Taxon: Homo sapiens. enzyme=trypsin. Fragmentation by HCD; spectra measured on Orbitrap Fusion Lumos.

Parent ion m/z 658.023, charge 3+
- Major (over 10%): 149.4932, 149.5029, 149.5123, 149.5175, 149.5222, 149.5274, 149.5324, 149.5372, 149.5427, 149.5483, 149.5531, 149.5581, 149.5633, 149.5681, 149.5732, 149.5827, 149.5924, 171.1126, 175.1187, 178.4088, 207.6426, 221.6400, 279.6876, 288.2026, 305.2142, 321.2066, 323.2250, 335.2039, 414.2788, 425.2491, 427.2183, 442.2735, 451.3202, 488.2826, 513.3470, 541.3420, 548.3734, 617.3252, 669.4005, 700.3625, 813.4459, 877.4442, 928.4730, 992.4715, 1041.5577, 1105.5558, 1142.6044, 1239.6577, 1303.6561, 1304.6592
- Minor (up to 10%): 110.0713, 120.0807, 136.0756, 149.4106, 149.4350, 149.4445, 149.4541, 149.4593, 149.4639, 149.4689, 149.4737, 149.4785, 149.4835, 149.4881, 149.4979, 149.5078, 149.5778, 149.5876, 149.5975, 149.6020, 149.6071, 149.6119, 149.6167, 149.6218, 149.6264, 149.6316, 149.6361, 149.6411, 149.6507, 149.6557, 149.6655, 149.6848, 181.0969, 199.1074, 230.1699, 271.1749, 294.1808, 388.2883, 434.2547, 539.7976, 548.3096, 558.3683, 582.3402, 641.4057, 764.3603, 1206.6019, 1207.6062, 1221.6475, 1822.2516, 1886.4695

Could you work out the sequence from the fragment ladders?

Precursor neutral mass is 1971.047 Da (m/z 658.023, charge state 3+).

We read the y series from the C-terminus, starting from water plus a proton (19.018):
y1 175.1187: +156.1009 = R
y2 288.2026: +113.0839 = L/I
y4 488.2826: +200.0800 = tentatively A + E, order unknown
y5 617.3252: +129.0426 = E
y6 764.3603: +147.0351 = M(+15.99)
y7 877.4442: +113.0839 = L/I
y8 992.4715: +115.0273 = D
y9 1105.5558: +113.0843 = L/I
y10 1206.6019: +101.0461 = T
y11 1303.6561: +97.0542 = P
End of the y ladder to MH+: 668.40 = an unassigned stretch

We read the b series from the N-terminus, starting from a proton (1.007):
b1 442.2735: +441.2662 = H with the terminal +304.21
b2 541.3420: +99.0685 = V
b3 669.4005: +128.0585 = Q

The steps fix (tmtpro)-HVQPTLDLM(ox)E<200.0800>LR, where a mass stands for residues that they leave open. Leu and Ile weigh the same, so both are written L.

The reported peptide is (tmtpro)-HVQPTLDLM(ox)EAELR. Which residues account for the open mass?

200.0800 Da is AE, whose residues add up to 200.080.
The peptide's calculated mass is 1971.042 Da.

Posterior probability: 99%
Matched peaks: 110.0713 [imm(H)], 175.1187 [y1], 221.6400 [b1²⁺], 271.1749 [b2²⁺], 288.2026 [y2], 305.2142 [cleaved tag], 335.2039 [b3²⁺], 414.2788 [a1], 425.2491 [b5-H2O²⁺], 427.2183 [int(PTLD)], 434.2547 [b5²⁺], 442.2735 [b1], 488.2826 [y4], 513.3470 [a2], 539.7976 [b7-NH3²⁺], 541.3420 [b2], 548.3096 [b7²⁺], 617.3252 [y5], 641.4057 [a3], 669.4005 [b3], 700.3625 [y6-CH4SO], 764.3603 [y6], 813.4459 [y7-CH4SO], 877.4442 [y7], 928.4730 [y8-CH4SO], 992.4715 [y8], 1041.5577 [y9-CH4SO], 1105.5558 [y9], 1142.6044 [y10-CH4SO], 1206.6019 [y10], 1207.6062 [y10 13C], 1239.6577 [y11-CH4SO], 1303.6561 [y11], 1304.6592 [y11 13C]